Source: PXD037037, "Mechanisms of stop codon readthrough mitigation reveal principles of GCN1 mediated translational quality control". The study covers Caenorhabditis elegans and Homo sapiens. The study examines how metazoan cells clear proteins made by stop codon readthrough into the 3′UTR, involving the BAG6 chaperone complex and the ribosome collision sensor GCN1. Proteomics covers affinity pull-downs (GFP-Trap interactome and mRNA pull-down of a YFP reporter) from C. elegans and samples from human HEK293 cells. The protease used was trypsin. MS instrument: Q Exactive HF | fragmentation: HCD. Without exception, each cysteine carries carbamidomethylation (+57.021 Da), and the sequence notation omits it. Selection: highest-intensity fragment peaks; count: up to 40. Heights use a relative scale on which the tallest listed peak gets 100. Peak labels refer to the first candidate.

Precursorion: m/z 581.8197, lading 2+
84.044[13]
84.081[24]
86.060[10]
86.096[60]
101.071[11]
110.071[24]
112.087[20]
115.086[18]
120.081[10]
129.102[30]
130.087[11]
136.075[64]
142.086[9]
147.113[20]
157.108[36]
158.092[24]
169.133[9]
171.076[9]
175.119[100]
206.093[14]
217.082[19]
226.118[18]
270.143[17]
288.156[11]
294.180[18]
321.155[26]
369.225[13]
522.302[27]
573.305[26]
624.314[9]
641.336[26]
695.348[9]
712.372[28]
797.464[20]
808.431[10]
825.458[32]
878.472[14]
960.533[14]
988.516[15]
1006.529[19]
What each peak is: 175.119 is y1 +R, 522.302 is y4 +ALY, 878.472 is y7 +QVE, 1006.529 is y8 +Q, 641.336 is b5, 712.372 is b6 +A, 825.458 is b7 +L, 988.516 is b8 +Y, 157.108 is y1-18, 158.092 is y1-17, 321.155 is y2-17, 624.314 is b5-17, 695.348 is b6-17, 808.431 is b7-17, 797.464 is a7, 573.305 is p-17^2, 84.044 is immonium E-18, 86.096 is immonium L/I, 101.071 is immonium Q, 112.087 is immonium R-17, 136.075 is immonium Y
Candidates:
1) RQQVEALYR (very high)
PTMs: none
Precursor error: -0.5 ppm
Cleavages seen: 6 of 8
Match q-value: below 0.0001
From protein: Small ribosomal subunit protein uS2m (MRPS2, Q9Y399)
Protein positions: 264-272